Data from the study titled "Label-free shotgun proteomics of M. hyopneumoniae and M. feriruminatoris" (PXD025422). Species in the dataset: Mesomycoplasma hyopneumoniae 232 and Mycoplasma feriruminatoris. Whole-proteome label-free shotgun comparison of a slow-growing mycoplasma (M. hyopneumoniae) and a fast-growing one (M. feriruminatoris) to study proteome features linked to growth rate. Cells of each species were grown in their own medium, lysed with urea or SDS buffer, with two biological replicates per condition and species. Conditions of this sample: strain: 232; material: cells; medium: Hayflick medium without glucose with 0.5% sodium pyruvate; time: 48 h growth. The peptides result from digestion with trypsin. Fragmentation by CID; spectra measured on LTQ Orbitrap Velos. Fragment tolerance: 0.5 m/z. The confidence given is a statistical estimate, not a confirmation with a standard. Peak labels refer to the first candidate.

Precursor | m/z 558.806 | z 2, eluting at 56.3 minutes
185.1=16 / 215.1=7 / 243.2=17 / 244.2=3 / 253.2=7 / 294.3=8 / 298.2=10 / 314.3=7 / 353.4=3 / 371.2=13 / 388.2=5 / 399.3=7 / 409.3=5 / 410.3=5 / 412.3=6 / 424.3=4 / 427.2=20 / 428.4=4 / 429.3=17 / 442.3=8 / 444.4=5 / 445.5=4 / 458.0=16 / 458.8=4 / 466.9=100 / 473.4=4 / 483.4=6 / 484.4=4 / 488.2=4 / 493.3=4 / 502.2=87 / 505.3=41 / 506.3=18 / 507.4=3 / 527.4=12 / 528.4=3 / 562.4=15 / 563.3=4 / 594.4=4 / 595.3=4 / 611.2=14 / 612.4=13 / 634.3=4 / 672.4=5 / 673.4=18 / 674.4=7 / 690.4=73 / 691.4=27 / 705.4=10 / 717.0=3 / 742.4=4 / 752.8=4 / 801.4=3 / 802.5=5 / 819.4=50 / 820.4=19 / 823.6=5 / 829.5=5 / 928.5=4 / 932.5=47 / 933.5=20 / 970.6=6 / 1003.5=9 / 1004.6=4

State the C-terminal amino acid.
Lysine (K).

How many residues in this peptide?
A total of 10 residues.

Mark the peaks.
y2: 294.3
y4: 505.3
y5: 562.4
y6: 690.4
y7: 819.4
y8: 932.5
y8^2+: 466.9
y9: 1003.5
y9^2+: 502.2
b2: 185.1
b3: 298.2
b4: 427.2
b6: 612.4
b8: 823.6
b9: 970.6
y4-17: 488.2
y6-18: 672.4
y6-17: 673.4
y7-18: 801.4
y7-17: 802.5
b4-18: 409.3
b6-18: 594.4
a4: 399.3
a5: 527.4
b4 13C: 428.4
y4 13C: 506.3
y5 13C: 563.3
y6-17 13C: 674.4
y7 13C: 820.4
y8 13C: 933.5
y9 13C: 1004.6

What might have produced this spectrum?
LALEQGPNFK [0.99]